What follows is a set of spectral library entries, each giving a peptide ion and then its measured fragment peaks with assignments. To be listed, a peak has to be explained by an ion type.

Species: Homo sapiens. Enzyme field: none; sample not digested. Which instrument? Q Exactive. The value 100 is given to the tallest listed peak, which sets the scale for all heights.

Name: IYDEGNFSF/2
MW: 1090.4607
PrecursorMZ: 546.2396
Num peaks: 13
136.08 100 immonium Y
166.09 84 y1
235.11 16 y2-H2O
249.16 26 a2
253.12 36 y2
277.16 7 b2
301.11 6 internal EGN
302.10 5 internal DEG
392.18 10 b3
408.14 5 internal YDE
416.14 7 internal DEGN
692.28 14 b6
839.36 8 b7
Certainty: almost certain

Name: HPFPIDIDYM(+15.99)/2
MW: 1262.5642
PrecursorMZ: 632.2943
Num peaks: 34
120.08 12 immonium F
136.08 46 immonium Y
166.05 100 y1
183.15 3 internal PI-CO
201.12 4 internal ID-CO
211.14 3 internal PI
217.13 5 internal PF-CO
229.12 5 internal ID
235.12 30 b2
245.13 4 internal PF
265.12 12 y2-CH4SO
326.17 10 internal PID
329.12 50 y2
344.15 5 internal DID
364.18 57 b3-H2O
382.19 11 b3
426.13 6 y3-H2O
439.26 3 internal PIDI
444.15 4 y3
473.24 7 internal FPID
554.28 19 internal PIDID
570.29 7 internal PFPID
574.31 4 b5-H2O
592.32 7 b5
689.34 27 b6-H2O
707.35 33 b6
802.42 8 b7-H2O
818.39 5 y7-CH4SO
820.43 12 b7
917.45 73 b8-H2O
935.46 53 b8
1070.53 21 a9
1080.52 9 b9-H2O
1098.52 22 b9
Certainty: almost certain

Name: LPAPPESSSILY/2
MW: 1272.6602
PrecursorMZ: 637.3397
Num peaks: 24
136.08 35 immonium Y
182.08 57 y1
211.14 4 b2
295.16 33 y2
324.15 8 internal PPE
411.19 6 internal PPES
492.24 5 internal PAPPE
498.22 6 internal PPESS
579.28 3 internal PAPPES
585.25 5 internal PPESSS
605.33 10 b6
674.35 5 b7-H2O
692.36 10 b7
761.38 9 b8-H2O
779.40 6 b8
848.41 77 b9-H2O
866.42 77 b9
951.51 22 a10
961.50 42 b10-H2O
979.51 100 b10
992.49 3 y9
1064.59 6 a11
1074.59 3 b11-H2O
1092.60 17 b11
Certainty: almost certain

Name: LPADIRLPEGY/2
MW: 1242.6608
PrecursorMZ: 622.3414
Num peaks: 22
136.08 8 immonium Y
141.10 6 internal PA-CO
169.10 6 internal PA
182.08 6 y1
183.15 7 a2
211.14 7 b2
239.10 5 y2
284.12 5 internal PAD
397.21 3 b4
465.19 6 y4
553.31 3 internal PADIR
556.79 2 y10-H2O++
666.39 10 b6
734.38 9 y6
779.47 2 b7
847.47 37 y7
962.49 40 y8
1005.57 2 b9
1015.51 2 y9-H2O
1033.53 54 y9
1062.60 2 b10
1130.59 100 y10
Certainty: almost certain

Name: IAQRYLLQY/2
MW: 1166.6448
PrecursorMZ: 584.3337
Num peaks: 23
136.08 44 immonium Y
157.13 10 a2
182.08 33 y1
185.13 7 b2
292.13 24 y2-H2O
293.11 26 y2-NH3
308.17 7 b5-NH3++
310.14 7 y2
469.29 7 b4
575.33 22 parent-H2O++
604.36 6 a5
632.35 22 b5
717.44 50 a6
745.44 82 b6
830.53 48 a7
855.48 5 y6
858.52 100 b7
958.58 9 a8
966.50 8 y7-NH3
983.54 15 y7
986.59 36 b8
1037.54 14 y8-NH3
1054.56 22 y8
Certainty: almost certain